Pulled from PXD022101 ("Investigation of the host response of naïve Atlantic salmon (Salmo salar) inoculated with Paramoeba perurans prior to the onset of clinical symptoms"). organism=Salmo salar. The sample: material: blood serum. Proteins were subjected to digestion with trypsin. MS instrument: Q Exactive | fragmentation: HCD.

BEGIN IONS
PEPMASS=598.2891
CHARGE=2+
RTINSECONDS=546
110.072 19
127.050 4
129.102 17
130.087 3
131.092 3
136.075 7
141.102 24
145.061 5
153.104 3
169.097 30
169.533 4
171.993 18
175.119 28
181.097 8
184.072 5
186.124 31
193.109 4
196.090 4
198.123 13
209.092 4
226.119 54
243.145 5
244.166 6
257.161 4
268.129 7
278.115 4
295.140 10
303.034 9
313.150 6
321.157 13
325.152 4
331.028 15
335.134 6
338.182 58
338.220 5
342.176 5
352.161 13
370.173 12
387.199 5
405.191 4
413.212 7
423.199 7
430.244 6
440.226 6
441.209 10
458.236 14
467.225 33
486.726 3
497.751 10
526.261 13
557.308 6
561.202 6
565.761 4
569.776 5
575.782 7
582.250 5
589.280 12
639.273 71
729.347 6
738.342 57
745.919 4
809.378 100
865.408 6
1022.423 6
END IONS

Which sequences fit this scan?
GSGK(cam)AVGDEYR
Assignment confidence: 90%
Alternatives: nothing close

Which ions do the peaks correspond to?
{"b2-H2O": 127.050, "imm(Y)": 136.075, "b2": 145.061, "y1": 175.119, "b3-H2O": 184.072, "internal GK(cam)": 243.145, "internal K(cam)A": 257.161, "y2-NH3": 321.157, "y2": 338.182, "b4-NH3": 370.173, "b4": 387.199, "y7 2+": 405.191, "a5": 430.244, "b5-H2O": 440.226, "b5-NH3": 441.209, "b5": 458.236, "y3": 467.225, "y8 2+": 497.751, "y9 2+": 526.261, "b6": 557.308, "y10 2+": 569.776, "y4": 582.250, "p-H2O 2+": 589.280, "y5": 639.273, "b8": 729.347, "y6": 738.342, "y7": 809.378}

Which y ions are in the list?
y1, y2, y3, y4, y5, y6, y7, y8, y9 and y10.

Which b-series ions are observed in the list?
b2, b4, b5, b6 and b8.